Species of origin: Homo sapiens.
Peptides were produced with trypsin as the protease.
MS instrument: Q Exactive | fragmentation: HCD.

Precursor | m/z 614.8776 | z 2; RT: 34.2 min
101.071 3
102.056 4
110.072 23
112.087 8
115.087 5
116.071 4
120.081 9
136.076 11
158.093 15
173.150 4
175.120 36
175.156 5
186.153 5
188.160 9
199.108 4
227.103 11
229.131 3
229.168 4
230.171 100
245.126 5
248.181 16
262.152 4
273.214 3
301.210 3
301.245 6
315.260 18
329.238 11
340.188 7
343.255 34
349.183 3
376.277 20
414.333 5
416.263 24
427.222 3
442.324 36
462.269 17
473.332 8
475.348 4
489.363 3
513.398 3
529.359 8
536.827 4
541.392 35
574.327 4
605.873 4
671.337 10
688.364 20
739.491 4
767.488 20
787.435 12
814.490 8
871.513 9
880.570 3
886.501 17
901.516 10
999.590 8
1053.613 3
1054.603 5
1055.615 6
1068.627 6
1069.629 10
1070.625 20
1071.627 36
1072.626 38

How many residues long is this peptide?
9 amino acid residues.

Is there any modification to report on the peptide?
Yes, specifically a TMT 6/10/11-plex tag on the N-terminus.

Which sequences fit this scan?
(tmt)-LVVPELSSR
Confidence: almost certain, 99%

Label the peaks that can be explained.
intact tag	230.171
y1	175.120
b2	442.324
b3	541.392
b1	343.255
b5	767.488
y6	688.364
a1	315.260
y4	462.269
y8	886.501
y1-NH3	158.093
y7	787.435
y6-NH3	671.337
imm. R-NH3	112.087
int(PEL)	340.188
a2	414.333
y2-NH3	245.126
prec-H2O++	605.873
y2	262.152
a5	739.491
imm. E	102.056
y3	349.183
int(PELS)	427.222
b6	880.570
a3	513.398
Further peaks fit a co-eluting peptide: (tmt)-VLSIGDGIAR (2+), giving y4 416.263, b3 529.359, b6 814.490, b7 871.513, y9 901.516